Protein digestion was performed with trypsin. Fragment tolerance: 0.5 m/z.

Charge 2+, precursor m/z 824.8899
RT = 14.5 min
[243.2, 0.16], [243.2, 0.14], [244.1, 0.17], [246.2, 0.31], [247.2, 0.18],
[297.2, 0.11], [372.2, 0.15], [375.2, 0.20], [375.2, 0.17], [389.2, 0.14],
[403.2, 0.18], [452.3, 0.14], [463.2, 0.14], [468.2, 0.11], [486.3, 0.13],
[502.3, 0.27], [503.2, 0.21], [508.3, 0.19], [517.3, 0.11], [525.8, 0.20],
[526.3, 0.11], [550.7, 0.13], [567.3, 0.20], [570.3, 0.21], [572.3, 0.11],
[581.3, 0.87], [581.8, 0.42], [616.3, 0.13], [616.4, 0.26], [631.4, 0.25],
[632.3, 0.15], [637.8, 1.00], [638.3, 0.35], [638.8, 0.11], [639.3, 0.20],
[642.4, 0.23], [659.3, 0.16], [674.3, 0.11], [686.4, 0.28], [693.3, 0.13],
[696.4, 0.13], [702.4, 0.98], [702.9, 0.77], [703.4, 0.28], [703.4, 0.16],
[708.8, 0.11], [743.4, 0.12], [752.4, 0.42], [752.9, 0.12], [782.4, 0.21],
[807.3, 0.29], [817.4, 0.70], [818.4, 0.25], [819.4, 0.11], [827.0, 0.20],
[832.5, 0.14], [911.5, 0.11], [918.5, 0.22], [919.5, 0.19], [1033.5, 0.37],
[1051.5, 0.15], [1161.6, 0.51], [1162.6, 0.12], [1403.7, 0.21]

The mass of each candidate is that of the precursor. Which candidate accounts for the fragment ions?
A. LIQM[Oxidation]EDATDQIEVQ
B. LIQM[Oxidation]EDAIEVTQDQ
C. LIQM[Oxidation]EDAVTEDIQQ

It is A, LIQM[Oxidation]EDATDQIEVQ. Ion types: b and y; matched: 11 for A, 4 for B and 6 for C.

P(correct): 0.99
Identified fragments: y2 (246.2), y3 (375.2), b4 (502.3), y5 (616.4), b5 (631.4), b7 (817.4), b7 iso1 (818.4), y7 (832.5), b8 (918.5), b9 (1033.5), b10 (1161.6), b10 iso1 (1162.6), b12 (1403.7)